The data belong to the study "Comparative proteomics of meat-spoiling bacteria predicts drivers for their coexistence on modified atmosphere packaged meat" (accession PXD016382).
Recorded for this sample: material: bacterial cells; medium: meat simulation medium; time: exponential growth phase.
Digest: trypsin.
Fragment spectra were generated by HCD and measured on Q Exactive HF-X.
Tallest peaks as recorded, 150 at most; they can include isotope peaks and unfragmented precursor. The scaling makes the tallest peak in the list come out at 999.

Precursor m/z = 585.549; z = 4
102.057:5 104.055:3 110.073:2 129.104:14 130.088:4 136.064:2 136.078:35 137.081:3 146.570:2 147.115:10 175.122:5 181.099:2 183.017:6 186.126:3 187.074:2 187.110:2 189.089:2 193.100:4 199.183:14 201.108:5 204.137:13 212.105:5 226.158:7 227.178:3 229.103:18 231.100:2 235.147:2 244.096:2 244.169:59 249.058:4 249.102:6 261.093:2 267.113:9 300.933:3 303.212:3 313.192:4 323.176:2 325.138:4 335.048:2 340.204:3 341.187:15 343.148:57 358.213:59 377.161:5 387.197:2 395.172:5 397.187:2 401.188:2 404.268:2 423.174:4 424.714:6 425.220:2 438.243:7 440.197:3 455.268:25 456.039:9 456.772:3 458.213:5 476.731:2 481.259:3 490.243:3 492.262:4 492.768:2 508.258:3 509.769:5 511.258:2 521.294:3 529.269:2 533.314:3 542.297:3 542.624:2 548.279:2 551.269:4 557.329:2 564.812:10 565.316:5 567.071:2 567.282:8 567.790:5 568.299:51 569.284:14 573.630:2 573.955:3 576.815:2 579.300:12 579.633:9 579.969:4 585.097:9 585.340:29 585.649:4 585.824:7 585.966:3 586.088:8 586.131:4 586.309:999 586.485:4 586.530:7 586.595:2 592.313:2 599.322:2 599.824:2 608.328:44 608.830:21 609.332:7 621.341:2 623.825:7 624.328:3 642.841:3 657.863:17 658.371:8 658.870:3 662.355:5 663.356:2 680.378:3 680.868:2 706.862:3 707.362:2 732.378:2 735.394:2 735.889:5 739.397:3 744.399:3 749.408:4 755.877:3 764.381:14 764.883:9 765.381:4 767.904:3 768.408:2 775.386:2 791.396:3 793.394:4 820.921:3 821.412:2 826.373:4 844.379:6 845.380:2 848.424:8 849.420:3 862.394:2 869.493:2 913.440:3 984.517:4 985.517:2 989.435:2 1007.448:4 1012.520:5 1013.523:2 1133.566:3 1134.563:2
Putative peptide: ESTKTEEGYVSSENRPELVGK
Assignment confidence: 0.90
Close rivals: none
Elemental formula: C98H159N27O39
Matched intensity: 11%
Bond coverage: 9 of 20
Neutral mass: 2338.167 Da
Order taken from the database: E1-E7, N14-V19
Explained peaks: 102.057 is a1+, 129.104 is y1-H2O+, 130.088 is y1-NH3+, 136.078 is imm. Y, 137.081 is imm. Y isotope, 147.115 is y1+, 186.126 is y2-H2O+, 187.110 is y2-NH3+, 189.089 is a2+, 204.137 is y2+, 456.772 is y8++, 521.294 is y9++, 529.269 is b5-H2O+, 564.812 is y10++, 565.316 is y10++ isotope, 599.322 is y11-H2O++, 599.824 is y11-H2O++ isotope, 608.328 is y11++, 608.830 is y11++ isotope, 609.332 is y11++ 2nd isotope, 657.863 is y12++, 739.397 is y13++, 767.904 is y14++, 768.408 is y14++ isotope, 844.379 is b8-H2O+, 845.380 is b8-H2O+ isotope, 862.394 is b8+, 1007.448 is b9-H2O+